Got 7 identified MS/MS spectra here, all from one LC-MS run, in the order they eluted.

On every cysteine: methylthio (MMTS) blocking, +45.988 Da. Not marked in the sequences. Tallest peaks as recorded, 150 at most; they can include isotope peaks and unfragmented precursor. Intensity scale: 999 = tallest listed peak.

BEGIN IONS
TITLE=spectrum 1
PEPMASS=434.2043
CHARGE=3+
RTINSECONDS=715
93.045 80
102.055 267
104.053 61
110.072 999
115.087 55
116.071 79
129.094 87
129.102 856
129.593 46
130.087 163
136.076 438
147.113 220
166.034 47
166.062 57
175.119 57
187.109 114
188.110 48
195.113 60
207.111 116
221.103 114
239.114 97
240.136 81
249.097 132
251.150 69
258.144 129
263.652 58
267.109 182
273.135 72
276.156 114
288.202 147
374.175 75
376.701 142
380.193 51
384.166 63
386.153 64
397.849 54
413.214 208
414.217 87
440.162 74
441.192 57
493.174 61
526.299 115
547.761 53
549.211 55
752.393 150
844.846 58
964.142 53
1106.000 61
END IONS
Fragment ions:
147.11 y1
276.16 y2
413.21 y3
207.11 y3^2
526.30 y4
263.65 y4^2
752.39 y6
376.70 y6^2
386.15 b3
549.21 b4
129.10 y1-H2O
130.09 y1-NH3
258.14 y2-H2O
221.10 internal TH-H2O
239.11 internal TH
249.10 internal HE-H2O
251.15 internal IH
267.11 internal HE
380.19 internal EIH
102.06 immonium E
104.05 immonium M
110.07 immonium H
136.08 immonium Y
414.22 y3 isotope
Top candidate: M(ox)THYPEIHEK - confident, 98%
Modifications: oxidation on M1
Molecular formula: C57H85N15O18S
Calculated mass: 1299.5918 Da
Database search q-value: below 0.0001
Source protein: Uncharacterized abhydrolase domain-containing protein DDB_G0269086-like isoform X1 (LOC103514494, A0A1S4EHR3)

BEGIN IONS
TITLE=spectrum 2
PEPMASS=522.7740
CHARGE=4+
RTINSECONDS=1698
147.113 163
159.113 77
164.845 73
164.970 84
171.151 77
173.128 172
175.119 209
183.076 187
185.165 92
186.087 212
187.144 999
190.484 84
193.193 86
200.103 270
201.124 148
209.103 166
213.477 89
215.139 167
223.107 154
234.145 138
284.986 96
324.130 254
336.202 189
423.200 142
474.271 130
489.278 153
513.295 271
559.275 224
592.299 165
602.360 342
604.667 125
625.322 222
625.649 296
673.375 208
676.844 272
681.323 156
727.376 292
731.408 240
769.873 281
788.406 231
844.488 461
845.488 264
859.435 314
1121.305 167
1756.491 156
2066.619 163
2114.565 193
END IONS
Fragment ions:
147.11 y1
234.15 y2
727.38 y7
513.30 y10^2
676.84 y13^2
769.87 y15^2
559.28 y16^3
592.30 y17^3
625.32 y18^3
215.14 b2
187.14 a2
324.13 internal HAD
336.20 internal VVH
423.20 internal VHAD
Top candidate: TLVVHADPDDLGKGGHELSK - probable, 90%
Modifications: none
Molecular formula: C90H146N26O31
Calculated mass: 2087.0647 Da
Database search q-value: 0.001

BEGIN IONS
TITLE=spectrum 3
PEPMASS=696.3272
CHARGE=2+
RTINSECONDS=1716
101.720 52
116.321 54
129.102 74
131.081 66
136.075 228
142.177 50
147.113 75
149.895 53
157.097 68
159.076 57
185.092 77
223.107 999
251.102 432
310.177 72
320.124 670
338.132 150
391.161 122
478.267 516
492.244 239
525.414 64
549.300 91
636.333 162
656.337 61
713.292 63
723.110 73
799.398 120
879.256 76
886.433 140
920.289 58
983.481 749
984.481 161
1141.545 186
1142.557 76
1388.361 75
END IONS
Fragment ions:
147.11 y1
310.18 y2
478.27 y4
549.30 y5
636.33 y6
799.40 y7
886.43 y8
983.48 y9
492.24 y9^2
1141.55 y11
251.10 b2
338.13 b3
129.10 y1-H2O
320.12 b3-H2O
391.16 b4-H2O
223.11 a2
131.08 internal SA-CO
157.10 internal PS-CO
159.08 internal SA
185.09 internal PS
136.08 immonium Y
984.48 y9 isotope
1142.56 y11 isotope
Top candidate: SYSAPSYSAPAYK - confident, 99%
Modifications: none
Molecular formula: C64H90N14O21
Calculated mass: 1390.6405 Da
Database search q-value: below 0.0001

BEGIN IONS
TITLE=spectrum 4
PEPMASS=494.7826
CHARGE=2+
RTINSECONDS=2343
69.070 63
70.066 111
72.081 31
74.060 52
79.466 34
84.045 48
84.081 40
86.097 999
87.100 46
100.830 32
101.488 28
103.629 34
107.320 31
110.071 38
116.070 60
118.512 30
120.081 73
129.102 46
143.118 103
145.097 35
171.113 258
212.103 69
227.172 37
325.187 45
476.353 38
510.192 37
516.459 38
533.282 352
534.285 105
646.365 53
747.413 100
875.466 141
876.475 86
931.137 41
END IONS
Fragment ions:
533.28 y4
646.37 y5
747.41 y6
875.47 y8
171.11 b2
325.19 b4-H2O
143.12 a2
212.10 internal PN
70.07 immonium P
74.06 immonium T
86.10 immonium L/I
120.08 immonium F
87.10 immonium L/I isotope
534.29 y4 isotope
876.48 y8 isotope
Top candidate: IGATLPNFR - confident, 99%
Modifications: none
Molecular formula: C45H73N13O12
Calculated mass: 987.5502 Da
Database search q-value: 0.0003
Source protein: Probable 4-coumarate--CoA ligase 1 (LOC103505627, A0A3Q0IPY3)

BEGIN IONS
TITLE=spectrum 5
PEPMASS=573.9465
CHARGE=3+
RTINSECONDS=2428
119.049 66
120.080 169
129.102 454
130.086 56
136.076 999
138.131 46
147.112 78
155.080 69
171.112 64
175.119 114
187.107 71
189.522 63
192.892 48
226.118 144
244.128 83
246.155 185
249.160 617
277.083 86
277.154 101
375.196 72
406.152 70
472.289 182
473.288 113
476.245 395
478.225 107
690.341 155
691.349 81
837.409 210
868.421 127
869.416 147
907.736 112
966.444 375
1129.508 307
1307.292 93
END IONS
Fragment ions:
175.12 y1
246.16 y2
375.20 y3
476.25 y4
690.34 y6
837.41 y7
966.44 y8
1129.51 y9
277.15 b2
249.16 a2
244.13 internal DK
478.23 internal ADKY
120.08 immonium F
136.08 immonium Y
691.35 y6 isotope
Top candidate: YLADKYEFDVTEAR - confident, 99%
Modifications: none
Molecular formula: C78H114N18O26
Calculated mass: 1718.8152 Da
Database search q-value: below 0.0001
Source protein: Translation elongation factor 2 (LOC103518196, A0A1S3DI48)

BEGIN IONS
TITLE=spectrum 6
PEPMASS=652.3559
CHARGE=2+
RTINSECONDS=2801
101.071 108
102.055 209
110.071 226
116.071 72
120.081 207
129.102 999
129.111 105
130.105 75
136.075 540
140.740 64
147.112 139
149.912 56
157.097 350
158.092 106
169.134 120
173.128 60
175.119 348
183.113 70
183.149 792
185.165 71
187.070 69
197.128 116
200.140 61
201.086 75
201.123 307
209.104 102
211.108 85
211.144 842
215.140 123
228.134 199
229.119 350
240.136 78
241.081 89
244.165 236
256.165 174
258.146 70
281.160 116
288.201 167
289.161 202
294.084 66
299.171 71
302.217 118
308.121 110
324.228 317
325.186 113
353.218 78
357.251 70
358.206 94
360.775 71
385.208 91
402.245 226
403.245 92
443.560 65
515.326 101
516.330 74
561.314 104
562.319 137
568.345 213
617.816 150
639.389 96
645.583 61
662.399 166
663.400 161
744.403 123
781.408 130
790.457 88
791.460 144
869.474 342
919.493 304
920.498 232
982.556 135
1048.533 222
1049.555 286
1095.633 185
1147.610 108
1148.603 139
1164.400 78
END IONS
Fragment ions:
175.12 y1
289.16 y2
402.25 y3
515.33 y4
662.40 y5
790.46 y6
919.49 y7
1048.53 y8
1147.61 y9
157.10 b2
256.17 b3
385.21 b4
158.09 y1-NH3
129.10 a2
101.07 immonium Q
102.06 immonium E
120.08 immonium F
130.11 a2 isotope
403.25 y3 isotope
920.50 y7 isotope
1148.60 y9 isotope
Top candidate: GVVEEQFLLNR - confident, 99%
Modifications: none
Molecular formula: C58H94N16O18
Calculated mass: 1302.6932 Da
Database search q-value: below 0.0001
Source protein: Very long-chain specific acyl-CoA dehydrogenase, mitochondrial (LOC103511783, A0A3Q0J3I1)

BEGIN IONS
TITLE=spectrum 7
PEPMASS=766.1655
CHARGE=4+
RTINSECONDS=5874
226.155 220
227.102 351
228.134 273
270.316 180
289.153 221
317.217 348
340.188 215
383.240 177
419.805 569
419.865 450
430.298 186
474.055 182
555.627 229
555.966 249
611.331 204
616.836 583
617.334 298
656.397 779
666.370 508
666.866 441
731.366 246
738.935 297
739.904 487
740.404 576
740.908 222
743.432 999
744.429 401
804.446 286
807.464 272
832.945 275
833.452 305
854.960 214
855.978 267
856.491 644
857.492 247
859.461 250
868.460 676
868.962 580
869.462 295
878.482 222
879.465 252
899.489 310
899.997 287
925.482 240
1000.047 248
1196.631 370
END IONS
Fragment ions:
317.22 y3
430.30 y4
656.40 y6
743.43 y7
616.84 b12^2
666.37 b13^2
739.90 b14^2
832.95 b15^2
555.63 b15^3
868.46 b16^2
1196.63 y11-NH3
859.46 b9-NH3
226.16 internal KP
227.10 internal PE
228.13 internal QV
340.19 internal PEL
555.97 b15^3 isotope
617.33 b12^2 isotope
666.87 b13^2 isotope
740.40 b14^2 isotope
740.91 b14^2 2nd isotope
833.45 b15^2 isotope
868.96 b16^2 isotope
869.46 b16^2 2nd isotope
Top candidate: AAKPKPEGPVEQVFWAIENNLSPELIGK - probable, 90%
Modifications: none
Molecular formula: C141H221N35O41
Calculated mass: 3060.6284 Da
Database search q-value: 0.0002
Source protein: Hydroxysteroid dehydrogenase-like protein 2 (LOC103514840, A0A1S4EIB5)

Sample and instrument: The sample was obtained from Diaphorina citri. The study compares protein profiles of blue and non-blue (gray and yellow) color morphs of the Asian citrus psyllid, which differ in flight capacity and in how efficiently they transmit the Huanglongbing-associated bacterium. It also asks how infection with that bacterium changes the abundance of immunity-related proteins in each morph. Digested with trypsin. What were the spectra measured on? Q Exactive.